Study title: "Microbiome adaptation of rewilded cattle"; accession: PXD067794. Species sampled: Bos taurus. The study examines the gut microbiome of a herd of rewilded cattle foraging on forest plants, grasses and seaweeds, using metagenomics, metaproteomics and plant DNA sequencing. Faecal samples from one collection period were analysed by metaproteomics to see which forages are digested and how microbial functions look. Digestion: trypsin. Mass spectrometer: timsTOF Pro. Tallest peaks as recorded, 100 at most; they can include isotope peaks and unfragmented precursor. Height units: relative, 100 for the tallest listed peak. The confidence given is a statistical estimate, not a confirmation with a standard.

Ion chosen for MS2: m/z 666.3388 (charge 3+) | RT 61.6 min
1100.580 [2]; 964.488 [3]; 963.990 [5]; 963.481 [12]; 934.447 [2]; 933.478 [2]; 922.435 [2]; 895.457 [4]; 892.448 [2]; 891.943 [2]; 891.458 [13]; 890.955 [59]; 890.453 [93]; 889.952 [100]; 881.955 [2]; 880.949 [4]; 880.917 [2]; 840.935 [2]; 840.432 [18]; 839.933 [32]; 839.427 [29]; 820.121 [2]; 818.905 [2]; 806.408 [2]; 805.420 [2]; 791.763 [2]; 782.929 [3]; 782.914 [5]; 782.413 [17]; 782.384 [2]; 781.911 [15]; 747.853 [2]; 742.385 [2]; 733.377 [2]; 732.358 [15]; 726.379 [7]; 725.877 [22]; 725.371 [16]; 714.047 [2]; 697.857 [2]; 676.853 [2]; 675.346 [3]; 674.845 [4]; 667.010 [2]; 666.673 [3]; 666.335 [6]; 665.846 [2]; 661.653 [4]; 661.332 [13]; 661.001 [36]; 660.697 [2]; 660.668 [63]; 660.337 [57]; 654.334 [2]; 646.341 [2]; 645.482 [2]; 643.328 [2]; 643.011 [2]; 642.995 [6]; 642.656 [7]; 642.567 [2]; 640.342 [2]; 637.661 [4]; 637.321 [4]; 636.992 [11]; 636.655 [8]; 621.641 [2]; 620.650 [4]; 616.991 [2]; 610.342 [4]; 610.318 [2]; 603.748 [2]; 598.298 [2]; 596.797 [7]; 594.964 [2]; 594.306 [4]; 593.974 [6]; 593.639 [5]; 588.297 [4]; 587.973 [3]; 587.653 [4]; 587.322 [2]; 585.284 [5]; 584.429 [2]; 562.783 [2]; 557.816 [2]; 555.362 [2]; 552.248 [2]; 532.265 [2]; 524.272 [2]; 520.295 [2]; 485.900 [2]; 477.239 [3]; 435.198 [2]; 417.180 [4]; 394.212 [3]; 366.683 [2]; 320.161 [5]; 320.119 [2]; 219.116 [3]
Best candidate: AFTDLTRPYSLFSYSTK
Assignment confidence: very strong, 99%
Mods: none | Calculated monoisotopic mass: 1995.9942 Da | Bonds covered: 9 of 16 | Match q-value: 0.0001 | Source protein: Mucosal pentraxin (MPTX, Q3T166) | Residues: 58-74 | Taxon: Bos taurus | Neutral mass: 1995.995 Da | Order not fixed by the main ion series: P8-L11, S13-K17
Fragment annotation: 889.952 [y_15^2], 890.453 [y_15^2 M+1], 660.668 [precursor-H2O^3 M+1], 890.955 [y_15^2 M+2], 660.337 [precursor-H2O^3], 661.001 [precursor-H2O^3 M+2], 839.933 [y_14^2 M+1], 839.427 [y_14^2], 725.877 [y_12^2 M+1], 840.432 [y_14^2 M+2], 782.413 [y_13^2 M+1], 725.371 [y_12^2], 781.911 [y_13^2], 732.358 [y_6], 661.332 [precursor-H2O^3 M+3], 891.458 [y_15^2 M+3], 963.481 [y_16^2], 726.379 [y_12^2 M+2], 642.656 [y_16^3], 596.797 [y_10^2], 642.995 [y_16^3 M+1], 593.974 [y_15^3 M+1], 666.335 [precursor^3], 585.284 [y_5], 320.161 [b_3], 782.914 [y_13^2 M+2], 593.639 [y_15^3], 963.990 [y_16^2 M+1], 880.949 [y_15-H2O^2], 674.845 [y_11^2], 594.306 [y_15^3 M+2], 417.180 [b_4-H2O], 675.346 [y_11^2 M+1], 394.212 [b_7-H2O^2], 666.673 [precursor^3 M+1], 964.488 [y_16^2 M+2], 219.116 [b_2], 524.272 [b_9-H2O^2], 697.857 [b_12-H2O^2], 667.010 [precursor^3 M+2], 840.935 [y_14^2 M+3], 643.328 [y_16^3 M+2], 805.420 [b_7], 366.683 [y_6^2]